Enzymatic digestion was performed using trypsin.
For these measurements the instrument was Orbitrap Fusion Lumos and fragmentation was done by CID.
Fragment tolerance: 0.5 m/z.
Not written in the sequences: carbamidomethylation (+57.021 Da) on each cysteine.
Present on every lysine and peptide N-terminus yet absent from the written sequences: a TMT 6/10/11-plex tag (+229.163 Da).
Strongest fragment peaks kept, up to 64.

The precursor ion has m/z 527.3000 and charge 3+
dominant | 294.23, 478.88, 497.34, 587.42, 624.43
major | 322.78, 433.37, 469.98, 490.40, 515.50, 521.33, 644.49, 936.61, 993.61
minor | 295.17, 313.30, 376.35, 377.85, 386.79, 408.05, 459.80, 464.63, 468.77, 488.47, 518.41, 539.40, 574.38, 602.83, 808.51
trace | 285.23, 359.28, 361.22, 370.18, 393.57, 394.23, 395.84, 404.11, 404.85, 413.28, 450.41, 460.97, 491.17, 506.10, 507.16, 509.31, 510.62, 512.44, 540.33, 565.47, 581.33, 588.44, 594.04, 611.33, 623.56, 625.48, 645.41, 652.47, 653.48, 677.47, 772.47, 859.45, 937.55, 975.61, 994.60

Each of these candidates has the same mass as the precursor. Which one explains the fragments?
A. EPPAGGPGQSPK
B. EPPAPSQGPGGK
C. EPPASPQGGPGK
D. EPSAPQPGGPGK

B, sequence EPPAPSQGPGGK. The matched b and y ions number 6 for A, 17 for B, 15 for C and 10 for D.

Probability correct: 99%
Fragment ions: 376.35 [y1], 433.37 [y2], 490.40 [y3], 587.42 [y4], 294.23 [y4(2+)], 644.49 [y5], 322.78 [y5(2+)], 772.47 [y6], 386.79 [y6(2+)], 478.88 [y8(2+)], 611.33 [y11(2+)], 624.43 [b4], 808.51 [b6], 404.85 [b6(2+)], 936.61 [b7], 468.77 [b7(2+)], 993.61 [b8], 497.34 [b8(2+)], 574.38 [b10(2+)], 469.98 [y8-H2O(2+)], 395.84 [b6-H2O(2+)], 459.80 [b7-H2O(2+)], 975.61 [b8-H2O], 488.47 [b8-H2O(2+)], 565.47 [b10-H2O(2+)], 521.33 [p-H2O(3+)], 588.44 [y4 isotope], 625.48 [b4 isotope], 645.41 [y5 isotope], 937.55 [b7 isotope], 994.60 [b8 isotope]